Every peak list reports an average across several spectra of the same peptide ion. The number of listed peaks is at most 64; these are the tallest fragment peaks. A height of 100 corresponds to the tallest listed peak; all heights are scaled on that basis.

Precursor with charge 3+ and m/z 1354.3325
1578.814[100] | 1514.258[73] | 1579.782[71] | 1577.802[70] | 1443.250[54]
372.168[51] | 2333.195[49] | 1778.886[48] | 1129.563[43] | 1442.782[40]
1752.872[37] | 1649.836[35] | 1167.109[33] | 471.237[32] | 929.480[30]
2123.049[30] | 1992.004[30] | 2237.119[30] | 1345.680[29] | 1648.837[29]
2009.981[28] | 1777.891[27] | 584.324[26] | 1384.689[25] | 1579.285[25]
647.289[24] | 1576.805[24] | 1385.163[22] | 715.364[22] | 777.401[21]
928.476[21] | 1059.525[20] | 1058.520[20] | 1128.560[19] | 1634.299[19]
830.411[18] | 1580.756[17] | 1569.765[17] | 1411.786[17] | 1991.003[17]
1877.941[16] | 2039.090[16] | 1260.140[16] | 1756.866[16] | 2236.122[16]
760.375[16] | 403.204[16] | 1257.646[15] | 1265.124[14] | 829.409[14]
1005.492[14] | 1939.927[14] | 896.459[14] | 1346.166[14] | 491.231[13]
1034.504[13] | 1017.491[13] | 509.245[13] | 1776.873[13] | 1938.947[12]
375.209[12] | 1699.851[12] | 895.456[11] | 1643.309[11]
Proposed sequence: SALMFNLQEPYFTWPLIAADGGYAFKYENGKYDIK
Conf.: good
Other possibilities: none
Chemical formula: C193H274N42O53S
Bond coverage: 13 of 34
Source protein: Maltose/maltodextrin-binding periplasmic protein (malE, P0AEX9)
Protein positions: 171-205
Order not shown by the fragments: S1-M4, F5-L7, P10-T13, A19-D20, G21-F25, Y27-K35
Peak labels:
* 1129.563 = y9
* 1257.646 = y10
* 1752.872 = y15
* 2009.981 = y18
* 1005.492 = y18 2+
* 2236.122 = y20
* 2333.195 = y21
* 1167.109 = y21 2+
* 1260.140 = y22 2+
* 1514.258 = y26 2+
* 1578.814 = y27 2+
* 403.204 = b4
* 777.401 = b7
* 1034.504 = b9
* 1938.947 = b16
* 2123.049 = b18
* 1992.004 = y18-H2O
* 1569.765 = y27-H2O 2+
* 1634.299 = y28-NH3 2+
* 647.289 = b6-NH3
* 760.375 = b7-NH3
* 1017.491 = b9-NH3
* 375.209 = a4
* 509.245 = internal-PYFT
* 1939.927 = b16 isotope
* 2237.119 = y20 isotope

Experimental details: The sample under study is from Escherichia coli. Frag. method: HCD.